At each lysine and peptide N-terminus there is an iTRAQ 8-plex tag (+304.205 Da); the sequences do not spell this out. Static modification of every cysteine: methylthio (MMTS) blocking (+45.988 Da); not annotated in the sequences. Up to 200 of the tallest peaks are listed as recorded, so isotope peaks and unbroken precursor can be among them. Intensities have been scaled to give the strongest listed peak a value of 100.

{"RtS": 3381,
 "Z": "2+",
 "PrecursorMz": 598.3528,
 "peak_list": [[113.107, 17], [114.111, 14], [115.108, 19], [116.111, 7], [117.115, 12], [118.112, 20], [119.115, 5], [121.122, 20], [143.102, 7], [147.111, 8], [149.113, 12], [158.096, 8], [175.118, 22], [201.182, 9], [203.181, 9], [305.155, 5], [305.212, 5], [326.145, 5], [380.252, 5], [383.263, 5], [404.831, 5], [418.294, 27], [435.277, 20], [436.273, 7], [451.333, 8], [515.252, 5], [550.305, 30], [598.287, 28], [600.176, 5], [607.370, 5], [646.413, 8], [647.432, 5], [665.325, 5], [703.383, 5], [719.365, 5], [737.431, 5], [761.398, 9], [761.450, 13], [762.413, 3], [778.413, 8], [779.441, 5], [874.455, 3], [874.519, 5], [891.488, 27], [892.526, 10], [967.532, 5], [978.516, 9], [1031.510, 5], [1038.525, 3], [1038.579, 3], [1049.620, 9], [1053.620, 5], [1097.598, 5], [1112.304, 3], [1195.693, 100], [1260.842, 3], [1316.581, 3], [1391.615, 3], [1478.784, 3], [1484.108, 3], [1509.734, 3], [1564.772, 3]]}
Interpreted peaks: y1 +R (175.118) | y3 +LF (435.277) | y4 +D (550.305) | y5 +D (665.325) | y6 +L (778.413) | b1 +L (418.294) | b3 +LD (646.413) | b4 +D (761.450) | b5 +L (874.519) | y2-NH3 (305.155) | y6-NH3 (761.398) | cleaved tag (305.212) | reporter ion (113.107) | reporter ion (114.111) | reporter ion (115.108) | reporter ion (116.111) | reporter ion (117.115) | reporter ion (118.112) | reporter ion (119.115) | reporter ion (121.122)
Top hit: LLDDLFR - very high, 99%
PTMs: only the fixed ones
Precursor mass error: -0.4 ppm
Matched intensity: 43%
Bond coverage: 6 of 6
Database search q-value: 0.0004
Source protein: Apoptotic chromatin condensation inducer in the nucleus (ACIN1, Q9UKV3)
Protein positions: 1210-1216
Species: Homo sapiens
Observed mass: 1194.691 Da

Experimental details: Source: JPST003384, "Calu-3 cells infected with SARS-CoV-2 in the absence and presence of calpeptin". The specimen is from Homo sapiens. The sample: strain: Calu-3; material: cells. The enzyme used for digestion was trypsin. The instrument in this experiment was TripleTOF 5600.